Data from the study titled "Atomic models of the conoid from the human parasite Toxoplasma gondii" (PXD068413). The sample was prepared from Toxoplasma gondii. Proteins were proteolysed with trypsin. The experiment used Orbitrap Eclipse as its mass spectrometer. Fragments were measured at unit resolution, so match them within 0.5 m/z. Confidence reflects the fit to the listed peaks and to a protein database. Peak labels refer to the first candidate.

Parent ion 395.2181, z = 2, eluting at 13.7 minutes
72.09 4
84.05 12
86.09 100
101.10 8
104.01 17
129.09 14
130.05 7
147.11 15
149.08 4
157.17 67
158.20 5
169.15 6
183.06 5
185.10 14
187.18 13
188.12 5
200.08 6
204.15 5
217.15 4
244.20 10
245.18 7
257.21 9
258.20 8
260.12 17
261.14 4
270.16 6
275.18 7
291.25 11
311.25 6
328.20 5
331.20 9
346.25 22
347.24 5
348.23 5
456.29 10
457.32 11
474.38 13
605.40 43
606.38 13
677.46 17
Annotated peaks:
86.09	imm(L/I)
104.01	imm(M)
129.09	y1-H2O
147.11	y1
157.17	a2
185.10	b2
257.21	y2-H2O
275.18	y2
328.20	y3-H2O
346.25	y3
456.29	y4-H2O
457.32	y4-NH3
474.38	y4
605.40	y5
606.38	y5 M+1
Proposed sequence: ALMQAQK (0.99)
Modified residues: none; Elemental formula: C33H60N10O10S; Precursor mass error: +0.2 ppm; Matched intensity: 65%; Species: Toxoplasma gondii; Neutral mass: 788.422 Da